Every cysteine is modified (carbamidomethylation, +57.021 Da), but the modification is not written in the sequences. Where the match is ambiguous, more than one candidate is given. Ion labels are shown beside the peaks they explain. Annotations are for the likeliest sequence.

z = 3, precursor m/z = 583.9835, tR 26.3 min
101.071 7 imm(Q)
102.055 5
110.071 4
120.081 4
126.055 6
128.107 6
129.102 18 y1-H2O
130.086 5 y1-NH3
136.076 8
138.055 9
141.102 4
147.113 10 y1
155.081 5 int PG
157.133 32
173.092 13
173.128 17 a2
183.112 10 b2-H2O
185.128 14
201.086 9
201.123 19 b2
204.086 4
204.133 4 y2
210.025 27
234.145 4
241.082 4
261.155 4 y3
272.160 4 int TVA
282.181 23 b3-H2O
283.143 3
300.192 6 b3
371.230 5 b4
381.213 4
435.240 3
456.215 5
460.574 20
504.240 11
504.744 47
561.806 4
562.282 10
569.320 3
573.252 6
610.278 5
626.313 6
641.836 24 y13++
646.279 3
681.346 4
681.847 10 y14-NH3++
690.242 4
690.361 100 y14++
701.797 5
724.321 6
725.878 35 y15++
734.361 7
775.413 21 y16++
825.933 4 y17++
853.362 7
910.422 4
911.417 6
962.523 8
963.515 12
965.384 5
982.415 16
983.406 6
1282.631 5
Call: VTVAPPGARQGQQQAGGK
Confidence: 90%
Close rivals: none
Explained intensity: 47%
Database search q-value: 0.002
Species: Homo sapiens
Observed mass: 1748.929 Da
Cleavage: one end was not made by the enzyme

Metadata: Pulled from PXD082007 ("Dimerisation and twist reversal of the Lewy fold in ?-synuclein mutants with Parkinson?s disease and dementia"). Species: Homo sapiens. Experimental condition: material: brain; extract: sarkosyl-insoluble fraction; method: label-free LC-MS/MS, Q Exactive Plus. Proteins were proteolysed with trypsin. The data were collected using HCD fragmentation.